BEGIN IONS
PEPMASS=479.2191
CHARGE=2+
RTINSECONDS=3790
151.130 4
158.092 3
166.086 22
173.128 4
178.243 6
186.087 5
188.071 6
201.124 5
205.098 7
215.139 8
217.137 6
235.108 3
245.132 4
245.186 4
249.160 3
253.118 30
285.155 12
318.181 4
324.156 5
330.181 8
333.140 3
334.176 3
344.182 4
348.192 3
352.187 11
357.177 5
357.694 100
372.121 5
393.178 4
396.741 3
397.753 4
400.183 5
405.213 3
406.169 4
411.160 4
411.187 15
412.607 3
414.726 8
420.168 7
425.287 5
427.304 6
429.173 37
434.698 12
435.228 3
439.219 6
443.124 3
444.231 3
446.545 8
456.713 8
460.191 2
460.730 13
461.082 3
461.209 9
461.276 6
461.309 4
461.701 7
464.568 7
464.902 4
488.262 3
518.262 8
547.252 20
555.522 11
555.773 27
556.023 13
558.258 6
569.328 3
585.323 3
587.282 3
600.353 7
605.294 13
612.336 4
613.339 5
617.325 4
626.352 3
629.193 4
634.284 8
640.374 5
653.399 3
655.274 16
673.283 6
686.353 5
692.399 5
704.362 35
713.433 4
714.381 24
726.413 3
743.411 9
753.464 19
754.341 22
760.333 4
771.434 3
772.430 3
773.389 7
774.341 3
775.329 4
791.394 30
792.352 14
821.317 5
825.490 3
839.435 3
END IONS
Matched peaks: y(1) (166.086), y(3) (324.156), y(4) (411.187), y(5) (558.258), y(6) (673.283), b(2) (186.087), b(3) (285.155), b(4) (400.183), b(5) (547.252), b(6) (634.284), b(8) (792.352), y(4)-H2O (393.178), y(6)-H2O (655.274), y(7)-H2O (754.341), b(8)-H2O (774.341), b(8)-NH3 (775.329), a(2) (158.092)
First choice: NAVDFSGTF
Confidence: firm, 99%
Formula: C43H60N10O15; Calculated mass: 956.4240 Da; Precursor mass error: -0.3 ppm; From protein: Thrombospondin-1 (THBS1, P07996); Location: 1004-1012; Measured neutral mass: 956.424 Da; Order taken from the database: N1-A2, G7-T8
Further peaks fit a co-eluting peptide: LYGPSSVSF (2+), giving y(2) (253.118), b(3) (334.176), y(3) (352.187), y(4) (439.219), b(5) (518.262), b(6) (605.294), b(7) (704.362), b(8) (791.394)

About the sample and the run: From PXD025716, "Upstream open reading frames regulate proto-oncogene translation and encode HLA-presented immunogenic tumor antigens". The sample is from Homo sapiens. Experimental condition: material: CD34-enriched hematopoietic progenitor cells from mobilized blood; clinical group: benign (no hematological malignancy); extract: HLA class I peptides (W6/32 immunoaffinity); method: nano-LC-MS/MS, Orbitrap Fusion Lumos, CID, positive. Take into account that no protease digestion was applied to these peptides. Fragmentation method: CID.